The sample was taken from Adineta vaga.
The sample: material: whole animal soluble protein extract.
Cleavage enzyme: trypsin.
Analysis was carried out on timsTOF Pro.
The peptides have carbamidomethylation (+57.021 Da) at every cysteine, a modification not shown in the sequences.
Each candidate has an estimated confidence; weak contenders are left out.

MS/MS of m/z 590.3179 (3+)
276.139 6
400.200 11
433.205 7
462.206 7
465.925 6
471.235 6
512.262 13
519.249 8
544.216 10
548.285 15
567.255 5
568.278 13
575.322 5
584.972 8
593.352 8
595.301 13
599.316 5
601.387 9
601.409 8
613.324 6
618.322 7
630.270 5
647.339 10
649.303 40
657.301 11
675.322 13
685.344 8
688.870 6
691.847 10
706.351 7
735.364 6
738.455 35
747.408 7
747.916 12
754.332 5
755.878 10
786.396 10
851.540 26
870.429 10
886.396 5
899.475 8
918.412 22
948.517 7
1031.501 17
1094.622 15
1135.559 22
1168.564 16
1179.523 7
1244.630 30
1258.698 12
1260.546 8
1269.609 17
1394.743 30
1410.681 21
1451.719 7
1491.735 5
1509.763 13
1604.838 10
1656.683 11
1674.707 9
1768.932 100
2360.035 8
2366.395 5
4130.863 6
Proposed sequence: FQVHYAGDIHEIVLK [0.99]
Elemental formula: C83H125N21O22 | Error: +0.6 ppm | Explained intensity: 53% | Neutral mass: 1767.932 Da | Order not shown by the fragments: F1-Q2, A6-D8, L14-K15
Fragment annotation:
276.139 6 b(2)
400.200 11 int(VHY)
433.205 7 ?
462.206 7 ?
465.925 6 ?
471.235 6 int(VHYA)
512.262 13 b(4)
519.249 8 ?
544.216 10 ?
548.285 15 ?
567.255 5 ?
568.278 13 ?
575.322 5 ?
584.972 8 ?
593.352 8 ?
595.301 13 ?
599.316 5 ?
601.387 9 y(5)
601.409 8 ?
613.324 6 ?
618.322 7 ?
630.270 5 ?
647.339 10 ?
649.303 40 b(11)²⁺
657.301 11 b(5)-H2O
675.322 13 b(5)
685.344 8 ?
688.870 6 y(12)-H2O²⁺
691.847 10 ?
706.351 7 ?
735.364 6 ?
738.455 35 y(6)
747.408 7 y(13)²⁺
747.916 12 ?
754.332 5 ?
755.878 10 ?
786.396 10 ?
851.540 26 y(7)
870.429 10 ?
886.396 5 ?
899.475 8 ?
918.412 22 b(8)
948.517 7 ?
1031.501 17 b(9)
1094.622 15 y(10)
1135.559 22 ?
1168.564 16 b(10)
1179.523 7 ?
1244.630 30 ?
1258.698 12 ?
1260.546 8 ?
1269.609 17 ?
1394.743 30 y(12)
1410.681 21 b(12)
1451.719 7 ?
1491.735 5 b(13)-H2O
1509.763 13 b(13)
1604.838 10 b(14)-H2O
1656.683 11 ?
1674.707 9 ?
1768.932 100 precursor
2360.035 8 ?
2366.395 5 ?
4130.863 6 ?